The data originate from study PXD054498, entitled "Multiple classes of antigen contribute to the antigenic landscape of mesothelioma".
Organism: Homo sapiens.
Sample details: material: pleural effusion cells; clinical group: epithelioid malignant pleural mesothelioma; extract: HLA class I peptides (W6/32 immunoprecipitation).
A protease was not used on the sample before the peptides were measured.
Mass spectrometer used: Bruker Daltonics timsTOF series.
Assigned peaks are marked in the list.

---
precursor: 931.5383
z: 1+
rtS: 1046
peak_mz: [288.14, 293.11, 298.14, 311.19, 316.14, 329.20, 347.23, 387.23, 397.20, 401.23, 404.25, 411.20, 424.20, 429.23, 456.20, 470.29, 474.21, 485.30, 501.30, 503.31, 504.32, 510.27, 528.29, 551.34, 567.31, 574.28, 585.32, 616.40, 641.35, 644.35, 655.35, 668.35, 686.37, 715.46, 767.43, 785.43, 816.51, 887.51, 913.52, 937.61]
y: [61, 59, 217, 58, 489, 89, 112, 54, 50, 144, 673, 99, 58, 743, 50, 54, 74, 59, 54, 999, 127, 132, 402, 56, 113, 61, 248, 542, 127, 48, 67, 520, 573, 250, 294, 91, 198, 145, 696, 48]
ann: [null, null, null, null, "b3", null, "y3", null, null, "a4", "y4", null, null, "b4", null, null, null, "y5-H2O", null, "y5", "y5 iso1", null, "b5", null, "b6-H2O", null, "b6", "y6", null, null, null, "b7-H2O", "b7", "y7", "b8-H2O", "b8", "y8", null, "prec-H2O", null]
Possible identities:
1. DTVIVGTVK [99%]
Chemical formula: C41H74N10O14
Calculated monoisotopic mass: 930.5386 Da
Precursor error: -8.1 ppm
Bond coverage: 8 of 8
Organism: Homo sapiens
Order taken from the database: none